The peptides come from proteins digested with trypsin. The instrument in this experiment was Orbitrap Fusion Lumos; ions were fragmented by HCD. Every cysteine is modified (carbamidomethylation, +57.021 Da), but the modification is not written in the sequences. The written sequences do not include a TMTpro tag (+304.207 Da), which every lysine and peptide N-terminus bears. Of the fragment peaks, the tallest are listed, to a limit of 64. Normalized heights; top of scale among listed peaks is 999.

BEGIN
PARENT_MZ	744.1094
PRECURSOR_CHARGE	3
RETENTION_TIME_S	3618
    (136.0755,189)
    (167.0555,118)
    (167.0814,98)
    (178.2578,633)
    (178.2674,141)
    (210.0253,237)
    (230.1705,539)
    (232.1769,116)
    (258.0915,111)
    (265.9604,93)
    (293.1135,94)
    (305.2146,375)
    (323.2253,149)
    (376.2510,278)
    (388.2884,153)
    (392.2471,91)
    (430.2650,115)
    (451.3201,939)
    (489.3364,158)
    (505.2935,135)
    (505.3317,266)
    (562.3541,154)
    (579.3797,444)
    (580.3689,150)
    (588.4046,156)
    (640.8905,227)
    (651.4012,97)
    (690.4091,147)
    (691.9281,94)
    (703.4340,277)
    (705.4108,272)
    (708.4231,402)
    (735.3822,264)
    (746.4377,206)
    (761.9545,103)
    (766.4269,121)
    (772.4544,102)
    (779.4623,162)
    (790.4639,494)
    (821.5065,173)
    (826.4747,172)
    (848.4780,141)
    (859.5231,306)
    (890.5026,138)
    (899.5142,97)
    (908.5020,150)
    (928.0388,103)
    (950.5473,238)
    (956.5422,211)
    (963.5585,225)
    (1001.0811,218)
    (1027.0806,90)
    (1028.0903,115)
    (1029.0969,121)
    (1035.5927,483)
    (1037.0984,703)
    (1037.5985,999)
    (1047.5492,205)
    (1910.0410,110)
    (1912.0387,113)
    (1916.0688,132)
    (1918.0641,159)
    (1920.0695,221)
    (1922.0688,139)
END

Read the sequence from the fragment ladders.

The precursor has m/z 744.1094 and charge 3+, which gives a neutral mass of 2229.306 Da.

The y ladder begins at 19.018 (water plus a proton) and is read from the C-terminus:
y1 451.3201: +432.3023 = K(+304.21)
y2 579.3797: +128.0596 = Q
y3 708.4231: +129.0434 = E
y4 821.5065: +113.0834 = L/I
y5 950.5473: +129.0408 = E
MH+ - last y ion: 1279.77 = unidentified residues

b ladder, starting at 1.007 for a proton, read from the N-terminus:
b1 376.2510: +375.2437 = A with the terminal +304.21
b2 505.2935: +129.0425 = E
b4 735.3822: +230.0887 = a gap that may be E + T (this step gives no order)
b5 848.4780: +113.0958 = L/I

Across the two ladders, b 848.4780 to the complement of y 950.5473: 432.30 = K(+304.21)

These steps get as far as AE{230.0887}LKELEQK, leaving the gaps open. Read L as L or I.

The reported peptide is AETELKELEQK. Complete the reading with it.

TE weighs 230.090, for the gap of 230.0887.
Peptide mass: 2229.304 Da (calculated).

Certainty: secure, 99%
Explained peaks:
mz,ion
451.3201,y1+
579.3797,y2+
708.4231,y3+
821.5065,y4+
950.5473,y5+
691.9281,y6++
928.0388,y10++
376.2510,b1+
505.2935,b2+
735.3822,b4+
848.4780,b5+
640.8905,b6++
705.4108,b7++
761.9545,b8++
826.4747,b9++
890.5026,b10++
562.3541,y2-NH3+
690.4091,y3-H2O+
305.2146,cleaved tag